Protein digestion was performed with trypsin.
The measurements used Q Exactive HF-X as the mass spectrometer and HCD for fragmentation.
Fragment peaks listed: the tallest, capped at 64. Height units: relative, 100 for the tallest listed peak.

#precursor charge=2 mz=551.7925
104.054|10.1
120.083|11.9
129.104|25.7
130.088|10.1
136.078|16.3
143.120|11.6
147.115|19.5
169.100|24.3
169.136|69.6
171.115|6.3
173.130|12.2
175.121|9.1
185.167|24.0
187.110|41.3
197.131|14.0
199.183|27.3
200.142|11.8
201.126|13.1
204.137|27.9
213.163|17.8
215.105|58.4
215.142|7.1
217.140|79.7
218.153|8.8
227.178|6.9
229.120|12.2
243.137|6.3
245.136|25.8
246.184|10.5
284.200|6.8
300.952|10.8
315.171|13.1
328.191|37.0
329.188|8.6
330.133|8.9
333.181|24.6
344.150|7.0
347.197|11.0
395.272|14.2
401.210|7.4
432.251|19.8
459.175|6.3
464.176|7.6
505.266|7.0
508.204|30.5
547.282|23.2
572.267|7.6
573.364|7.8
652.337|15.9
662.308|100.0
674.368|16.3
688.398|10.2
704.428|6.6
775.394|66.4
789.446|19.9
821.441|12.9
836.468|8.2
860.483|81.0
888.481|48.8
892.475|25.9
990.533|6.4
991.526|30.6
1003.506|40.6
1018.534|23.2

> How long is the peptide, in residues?
The peptide is 10 residues long.

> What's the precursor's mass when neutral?
1101.570 Da, obtained as 2 × (m/z − 1.00728).

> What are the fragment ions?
{"y1-H2O": 129.10, "y1-NH3": 130.09, "y1": 147.12, "a2": 187.11, "y2": 204.14, "b2": 215.11, "y3-H2O": 315.17, "b3": 328.19, "int(DDV)": 330.13, "y3": 333.18, "int(IDD)": 344.15, "y4": 432.25, "int(DDVE)": 459.18, "y5": 547.28, "y6": 662.31, "y7": 775.39, "y8": 888.48, "y9": 1003.51}

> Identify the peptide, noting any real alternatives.
VDLIDDVEGK
Posterior probability: 99%

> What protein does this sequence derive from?
Class A sortase (CKN69_08945, A0A2R7ZVL6, Carnobacterium divergens), residues 184 to 193 (shared; other genes: 1).

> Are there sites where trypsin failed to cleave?
Zero.

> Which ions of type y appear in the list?
y1, y2, y3, y4, y5, y6, y7, y8 and y9.